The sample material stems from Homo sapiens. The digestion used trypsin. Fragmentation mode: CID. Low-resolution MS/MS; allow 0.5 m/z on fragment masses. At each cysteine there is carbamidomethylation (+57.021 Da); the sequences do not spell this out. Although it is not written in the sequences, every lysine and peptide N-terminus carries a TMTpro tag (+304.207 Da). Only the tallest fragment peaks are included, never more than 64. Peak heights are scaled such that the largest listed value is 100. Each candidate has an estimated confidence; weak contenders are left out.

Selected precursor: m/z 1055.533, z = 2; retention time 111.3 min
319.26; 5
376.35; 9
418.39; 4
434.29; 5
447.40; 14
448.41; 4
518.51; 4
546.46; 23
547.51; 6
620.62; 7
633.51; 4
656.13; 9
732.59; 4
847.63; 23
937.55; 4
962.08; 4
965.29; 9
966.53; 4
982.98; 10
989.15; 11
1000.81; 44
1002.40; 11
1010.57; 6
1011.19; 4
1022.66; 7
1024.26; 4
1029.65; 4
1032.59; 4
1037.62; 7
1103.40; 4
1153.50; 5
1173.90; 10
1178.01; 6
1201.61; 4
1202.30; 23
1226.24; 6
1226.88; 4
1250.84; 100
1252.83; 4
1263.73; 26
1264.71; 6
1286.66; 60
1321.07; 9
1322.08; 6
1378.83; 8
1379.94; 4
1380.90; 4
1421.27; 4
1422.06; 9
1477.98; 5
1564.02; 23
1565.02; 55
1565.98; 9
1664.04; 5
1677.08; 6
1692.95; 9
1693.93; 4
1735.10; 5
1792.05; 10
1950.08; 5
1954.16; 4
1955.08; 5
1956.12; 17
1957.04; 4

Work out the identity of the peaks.
y3 +GSR: 319.26
y4 +D: 434.29
y8: 937.55
y10 +YY: 1263.73
y11 +D: 1378.83
y15: 1692.95
b1 +L: 418.39
b4 +GSA: 633.51
b5 +V: 732.59
b6 +D: 847.63
b8 +YY: 1173.90
b12: 1677.08
b13 +D: 1792.05
a2: 447.40
y10 13C: 1264.71
y11 13C: 1379.94
y15 13C: 1693.93

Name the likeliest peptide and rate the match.
1. LGSAVDYYFIQDDGSR (high)

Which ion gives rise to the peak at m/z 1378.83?
At m/z 1378.83: y11, corresponding to the last 11 residues (DYYFIQDDGSR), charge 1+.

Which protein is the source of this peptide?
DNA polymerase epsilon catalytic subunit A (POLE, Q07864), residues 78 to 93.

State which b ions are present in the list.
b1, b4, b5, b6, b8, b12 and b13.

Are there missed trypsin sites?
No missed cleavages.